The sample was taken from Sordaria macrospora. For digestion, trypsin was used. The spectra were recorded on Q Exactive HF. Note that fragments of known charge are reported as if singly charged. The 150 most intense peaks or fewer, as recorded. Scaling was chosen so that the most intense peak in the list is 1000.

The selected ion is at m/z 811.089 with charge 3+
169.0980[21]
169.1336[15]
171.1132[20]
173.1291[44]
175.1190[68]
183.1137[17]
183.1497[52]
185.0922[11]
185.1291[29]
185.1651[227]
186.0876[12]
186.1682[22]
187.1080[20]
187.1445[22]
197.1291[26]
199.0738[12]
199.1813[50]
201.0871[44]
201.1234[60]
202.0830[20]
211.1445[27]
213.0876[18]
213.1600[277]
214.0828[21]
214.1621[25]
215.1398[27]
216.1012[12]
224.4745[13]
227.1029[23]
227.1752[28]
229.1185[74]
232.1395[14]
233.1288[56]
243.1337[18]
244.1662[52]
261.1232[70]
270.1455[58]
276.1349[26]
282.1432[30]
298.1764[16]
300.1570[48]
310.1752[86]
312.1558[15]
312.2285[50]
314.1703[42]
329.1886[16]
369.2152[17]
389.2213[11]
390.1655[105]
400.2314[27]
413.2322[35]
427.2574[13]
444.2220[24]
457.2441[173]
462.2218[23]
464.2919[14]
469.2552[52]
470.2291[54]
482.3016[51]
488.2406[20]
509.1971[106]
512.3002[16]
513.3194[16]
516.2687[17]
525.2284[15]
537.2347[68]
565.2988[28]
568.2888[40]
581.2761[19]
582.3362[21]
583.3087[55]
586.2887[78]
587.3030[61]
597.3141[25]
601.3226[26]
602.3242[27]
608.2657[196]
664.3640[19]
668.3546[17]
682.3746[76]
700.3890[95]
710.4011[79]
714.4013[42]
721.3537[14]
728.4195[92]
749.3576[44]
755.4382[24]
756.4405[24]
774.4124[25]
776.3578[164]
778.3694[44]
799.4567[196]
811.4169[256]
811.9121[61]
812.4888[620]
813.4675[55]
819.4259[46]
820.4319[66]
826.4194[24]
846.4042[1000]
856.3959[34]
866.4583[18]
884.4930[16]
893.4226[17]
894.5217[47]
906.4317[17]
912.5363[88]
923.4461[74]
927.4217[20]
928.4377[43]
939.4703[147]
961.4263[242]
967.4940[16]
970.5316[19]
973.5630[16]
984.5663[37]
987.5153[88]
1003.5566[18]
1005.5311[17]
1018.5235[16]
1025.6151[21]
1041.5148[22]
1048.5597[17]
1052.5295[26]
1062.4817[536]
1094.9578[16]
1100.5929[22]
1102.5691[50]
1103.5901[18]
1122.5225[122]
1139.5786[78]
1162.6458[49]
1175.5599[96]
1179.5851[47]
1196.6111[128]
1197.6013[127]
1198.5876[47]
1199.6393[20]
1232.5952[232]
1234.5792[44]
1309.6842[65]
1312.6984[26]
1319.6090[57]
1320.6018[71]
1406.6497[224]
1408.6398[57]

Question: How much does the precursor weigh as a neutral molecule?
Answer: Subtract 1.00728 from the m/z and multiply the result by 3: 2430.245 Da.

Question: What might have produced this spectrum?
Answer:
1) VLVSTVEALLSSGITDPYEFYK: 0.99

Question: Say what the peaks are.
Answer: 310.18 = y2, 457.24 = y3, 586.29 = y4, 749.36 = y5, 846.40 = y6, 961.43 = y7, 1062.48 = y8, 1175.56 = y9, 1232.60 = y10, 1319.61 = y11, 1406.65 = y12, 213.16 = b2, 312.23 = b3, 728.42 = b7, 799.46 = b8, 912.54 = b9, 1025.62 = b10, 482.30 = b5-H2O, 710.40 = b7-H2O, 894.52 = b9-H2O, 185.17 = a2, 169.10 = internal-VS-H2O, 171.11 = internal-GI, 173.13 = internal-TV-CO, 183.11 = internal-TV-H2O, 185.09 = internal-DP-CO, 185.13 = internal-AL, 187.11 = internal-VS, 187.14 = internal-IT-CO, 197.13 = internal-IT-H2O, 199.18 = internal-LL-CO, 201.09 = internal-EA, 201.12 = internal-TV, 213.09 = internal-DP, 215.14 = internal-IT, 227.18 = internal-LL, 229.12 = internal-VE, 233.13 = internal-PY-CO, 261.12 = internal-PY, 282.14 = internal-VEA-H2O, 300.16 = internal-VEA, 314.17 = internal-EAL, 390.17 = internal-PYE, 427.26 = internal-EALL, 537.23 = internal-PYEF, 186.17 = a2 iso1, 214.16 = b2 iso1, 1320.60 = y11 iso1

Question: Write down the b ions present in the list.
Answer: b2, b3, b7, b8, b9 and b10.

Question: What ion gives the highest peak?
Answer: m/z 846.4042 is assigned as y6, that is, the last 6 residues (PYEFYK), charge 1+.